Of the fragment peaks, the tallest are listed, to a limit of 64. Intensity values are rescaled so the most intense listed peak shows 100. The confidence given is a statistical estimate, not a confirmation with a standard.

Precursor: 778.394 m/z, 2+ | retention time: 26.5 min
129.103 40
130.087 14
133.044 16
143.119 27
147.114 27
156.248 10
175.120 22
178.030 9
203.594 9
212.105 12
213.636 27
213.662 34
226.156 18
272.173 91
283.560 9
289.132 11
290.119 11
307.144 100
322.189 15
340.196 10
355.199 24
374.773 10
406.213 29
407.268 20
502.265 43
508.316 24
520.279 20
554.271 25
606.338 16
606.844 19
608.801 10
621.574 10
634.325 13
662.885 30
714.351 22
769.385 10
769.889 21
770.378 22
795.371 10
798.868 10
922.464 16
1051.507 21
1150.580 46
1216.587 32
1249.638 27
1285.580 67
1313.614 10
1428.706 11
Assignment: KPNPEQLDEVVC(+57.02)K, 99%
Modifications: carbamidomethylation on C12 | Bond coverage: 8 of 12 | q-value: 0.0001 | Protein: Collagen alpha-1(VI) chain (col6a1, A0AB32U3A8) | Protein positions: 791-803 | Measured neutral mass: 1554.773 Da | Order not fixed by the main ion series: P4-D8
Fragment matches:
ion	m/z
y1-H2O	129.103
y1-NH3	130.087
immonium C(cam)	133.044
y1	147.114
b2	226.156
y2-H2O	289.132
y2-NH3	290.119
y2	307.144
b3-H2O	322.189
b3	340.196
y3	406.213
y10^2+	608.801
y5	634.325
y12^2+	714.351
p-H2O^2+	769.385
p-NH3^2+	769.889
b8	922.464
b9	1051.507
b10	1150.580
y10	1216.587
b11	1249.638
y11-NH3	1313.614

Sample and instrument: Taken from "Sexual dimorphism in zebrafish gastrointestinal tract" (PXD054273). This sample is of Danio rerio origin. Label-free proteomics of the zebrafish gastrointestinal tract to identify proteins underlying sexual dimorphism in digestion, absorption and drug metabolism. Recorded for this sample: material: gastrointestinal tract. The peptides result from digestion with trypsin. The measurements used Q Exactive HF as the mass spectrometer and HCD for fragmentation.